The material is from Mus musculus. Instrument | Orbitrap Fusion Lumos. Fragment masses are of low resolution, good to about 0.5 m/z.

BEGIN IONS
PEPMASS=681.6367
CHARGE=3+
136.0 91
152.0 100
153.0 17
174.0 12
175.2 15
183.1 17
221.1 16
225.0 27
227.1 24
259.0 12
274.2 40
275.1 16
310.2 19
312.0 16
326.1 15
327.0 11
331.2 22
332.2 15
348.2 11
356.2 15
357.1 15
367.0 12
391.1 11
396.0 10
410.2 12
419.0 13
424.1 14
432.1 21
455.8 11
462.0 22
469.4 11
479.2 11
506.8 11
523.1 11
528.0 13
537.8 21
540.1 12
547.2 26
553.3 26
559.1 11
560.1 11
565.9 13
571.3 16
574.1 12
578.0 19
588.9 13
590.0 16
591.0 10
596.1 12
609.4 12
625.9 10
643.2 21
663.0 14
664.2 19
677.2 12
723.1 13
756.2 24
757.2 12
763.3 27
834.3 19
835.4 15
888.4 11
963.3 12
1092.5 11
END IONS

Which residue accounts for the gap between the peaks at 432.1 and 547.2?
The match is aspartate (D): gap 115.1, residue mass 115.0.

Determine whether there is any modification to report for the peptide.
Yes, as follows: phosphorylation on T1.

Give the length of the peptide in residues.
Length: 18 residues.

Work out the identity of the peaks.
m/z 175.2: y1 +R
m/z 274.2: y2 +V
m/z 331.2: y3 +G
m/z 432.1: y4 +T
m/z 547.2: y5 +D
m/z 763.3: y7 +SE
m/z 834.3: y8 +A
m/z 963.3: y9 +E
m/z 1092.5: y10 +E
m/z 310.2: b3-H3PO4
m/z 479.2: a4

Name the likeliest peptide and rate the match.
T[Phospho]PEVSFLPEEASEDTGVR - very likely, 95%